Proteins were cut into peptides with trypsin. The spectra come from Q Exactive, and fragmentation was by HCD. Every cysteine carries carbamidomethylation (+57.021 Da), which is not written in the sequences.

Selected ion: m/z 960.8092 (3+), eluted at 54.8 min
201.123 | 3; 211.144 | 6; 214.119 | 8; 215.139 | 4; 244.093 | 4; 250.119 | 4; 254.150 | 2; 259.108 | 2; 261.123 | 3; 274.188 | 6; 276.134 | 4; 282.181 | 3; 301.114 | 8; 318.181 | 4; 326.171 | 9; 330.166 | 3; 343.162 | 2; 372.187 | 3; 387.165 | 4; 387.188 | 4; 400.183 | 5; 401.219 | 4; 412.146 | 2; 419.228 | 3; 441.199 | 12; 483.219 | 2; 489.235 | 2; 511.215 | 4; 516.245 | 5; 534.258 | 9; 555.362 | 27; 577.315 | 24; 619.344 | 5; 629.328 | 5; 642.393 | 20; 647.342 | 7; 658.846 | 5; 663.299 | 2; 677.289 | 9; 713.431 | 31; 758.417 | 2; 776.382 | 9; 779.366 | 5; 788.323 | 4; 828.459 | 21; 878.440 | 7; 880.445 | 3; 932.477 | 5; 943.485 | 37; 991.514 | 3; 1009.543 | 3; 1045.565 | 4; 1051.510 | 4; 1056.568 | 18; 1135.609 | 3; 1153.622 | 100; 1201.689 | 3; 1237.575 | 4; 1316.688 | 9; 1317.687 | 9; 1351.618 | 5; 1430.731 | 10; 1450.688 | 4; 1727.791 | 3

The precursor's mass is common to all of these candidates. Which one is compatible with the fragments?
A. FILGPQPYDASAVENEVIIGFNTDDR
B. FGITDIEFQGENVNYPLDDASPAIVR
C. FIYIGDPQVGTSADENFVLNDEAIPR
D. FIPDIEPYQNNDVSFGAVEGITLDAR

Answer B: FGITDIEFQGENVNYPLDDASPAIVR.

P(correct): 99%
Peak assignments:
- internal-PL, 211.144
- internal-NV, 214.119
- internal-IT, 215.139
- internal-EN, 244.093
- internal-YP, 261.123
- y2, 274.188
- internal-FQ, 276.134
- internal-PAI, 282.181
- internal-GEN, 301.114
- b3, 318.181
- internal-PLD, 326.171
- internal-ITD, 330.166
- internal-ENV, 343.162
- internal-GITD, 387.188
- internal-GENV, 400.183
- b4-H2O, 401.219
- b4, 419.228
- internal-PLDD, 441.199
- internal-YPLD, 489.235
- b5-H2O, 516.245
- b5, 534.258
- y5, 555.362
- y11++, 577.315
- a6, 619.344
- b6-H2O, 629.328
- y6, 642.393
- b6, 647.342
- y12++, 658.846
- y7, 713.431
- b7, 776.382
- y8, 828.459
- y16-NH3++, 878.440
- y9, 943.485
- b9, 1051.510
- y10, 1056.568
- y11-H2O, 1135.609
- y11, 1153.622
- b11, 1237.575
- y12, 1316.688
- y12 isotope, 1317.687
- b12, 1351.618
- y13, 1430.731
- b13, 1450.688
- b15, 1727.791